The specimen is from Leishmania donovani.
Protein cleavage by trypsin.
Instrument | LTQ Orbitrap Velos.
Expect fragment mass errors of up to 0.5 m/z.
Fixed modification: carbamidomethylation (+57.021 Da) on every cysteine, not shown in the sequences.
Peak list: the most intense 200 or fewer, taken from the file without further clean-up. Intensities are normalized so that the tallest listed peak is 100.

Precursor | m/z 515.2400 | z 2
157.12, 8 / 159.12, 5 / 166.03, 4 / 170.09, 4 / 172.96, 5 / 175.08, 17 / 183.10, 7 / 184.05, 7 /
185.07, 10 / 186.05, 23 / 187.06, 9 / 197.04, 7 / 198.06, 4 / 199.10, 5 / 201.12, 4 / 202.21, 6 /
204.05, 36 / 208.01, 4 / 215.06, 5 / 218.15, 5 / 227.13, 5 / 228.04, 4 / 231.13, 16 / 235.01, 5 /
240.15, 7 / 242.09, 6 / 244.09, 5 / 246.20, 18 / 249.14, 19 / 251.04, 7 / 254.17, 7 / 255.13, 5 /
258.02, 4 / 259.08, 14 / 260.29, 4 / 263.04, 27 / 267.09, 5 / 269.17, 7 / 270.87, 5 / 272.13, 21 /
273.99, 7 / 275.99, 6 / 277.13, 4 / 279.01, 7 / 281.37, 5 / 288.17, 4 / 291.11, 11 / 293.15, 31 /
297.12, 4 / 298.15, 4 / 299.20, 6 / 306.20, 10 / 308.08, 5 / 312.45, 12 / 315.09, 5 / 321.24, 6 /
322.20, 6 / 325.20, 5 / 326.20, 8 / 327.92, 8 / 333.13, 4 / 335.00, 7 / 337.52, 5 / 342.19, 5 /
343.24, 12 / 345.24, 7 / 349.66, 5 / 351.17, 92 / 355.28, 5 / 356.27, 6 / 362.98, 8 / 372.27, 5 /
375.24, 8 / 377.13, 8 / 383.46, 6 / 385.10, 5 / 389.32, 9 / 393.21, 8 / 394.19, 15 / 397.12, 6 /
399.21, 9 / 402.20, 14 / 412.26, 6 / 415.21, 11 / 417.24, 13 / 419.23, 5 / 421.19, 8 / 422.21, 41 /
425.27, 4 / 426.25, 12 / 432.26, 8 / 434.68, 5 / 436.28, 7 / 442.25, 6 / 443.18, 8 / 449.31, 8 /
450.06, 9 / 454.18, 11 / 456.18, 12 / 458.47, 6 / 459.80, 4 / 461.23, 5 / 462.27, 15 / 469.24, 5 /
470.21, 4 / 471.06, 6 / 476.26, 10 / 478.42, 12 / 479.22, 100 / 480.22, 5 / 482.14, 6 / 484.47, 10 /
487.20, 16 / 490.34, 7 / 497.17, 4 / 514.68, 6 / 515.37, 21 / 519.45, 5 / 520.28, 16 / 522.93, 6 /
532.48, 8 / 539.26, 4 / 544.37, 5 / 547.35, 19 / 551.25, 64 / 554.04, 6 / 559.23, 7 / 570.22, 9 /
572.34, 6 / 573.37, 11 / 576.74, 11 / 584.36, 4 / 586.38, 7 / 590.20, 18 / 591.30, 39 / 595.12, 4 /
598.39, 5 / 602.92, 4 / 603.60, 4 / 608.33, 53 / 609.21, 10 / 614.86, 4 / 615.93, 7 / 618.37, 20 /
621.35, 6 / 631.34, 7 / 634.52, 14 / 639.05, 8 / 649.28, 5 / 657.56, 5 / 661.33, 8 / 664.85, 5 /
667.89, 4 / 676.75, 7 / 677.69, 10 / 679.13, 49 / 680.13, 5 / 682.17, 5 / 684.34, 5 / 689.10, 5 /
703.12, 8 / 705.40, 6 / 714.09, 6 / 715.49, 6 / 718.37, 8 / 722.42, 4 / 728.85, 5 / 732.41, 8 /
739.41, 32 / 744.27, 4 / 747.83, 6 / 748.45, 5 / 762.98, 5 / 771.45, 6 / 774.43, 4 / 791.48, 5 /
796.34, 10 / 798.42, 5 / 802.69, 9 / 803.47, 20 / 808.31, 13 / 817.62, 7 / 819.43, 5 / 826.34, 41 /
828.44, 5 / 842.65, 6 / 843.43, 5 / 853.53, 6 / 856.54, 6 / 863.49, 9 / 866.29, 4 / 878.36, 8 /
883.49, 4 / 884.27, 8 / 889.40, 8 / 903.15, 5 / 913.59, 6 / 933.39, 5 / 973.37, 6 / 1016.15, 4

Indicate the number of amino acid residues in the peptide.
Length: 8 residues.

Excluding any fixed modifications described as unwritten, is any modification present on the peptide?
Yes. The peptide carries the following: cyclisation to pyroglutamate on the N-terminus.

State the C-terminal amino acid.
Lysine [K].

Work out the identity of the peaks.
y2 204.05; a2 231.13; b2-17 242.09; b2 259.08; y3 351.17; a3 394.19; b3 422.21; y4 479.22; y4 isotope 480.22; b4 551.25; y5-17 591.30; y5 608.33; y5 isotope 609.21; b5 679.13; b5 isotope 680.13; b6-18 808.31; b6 826.34; b7-17 866.29

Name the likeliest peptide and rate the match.
[-17.0265]-QFYEQFGK
Reliability: very high
Runners-up: none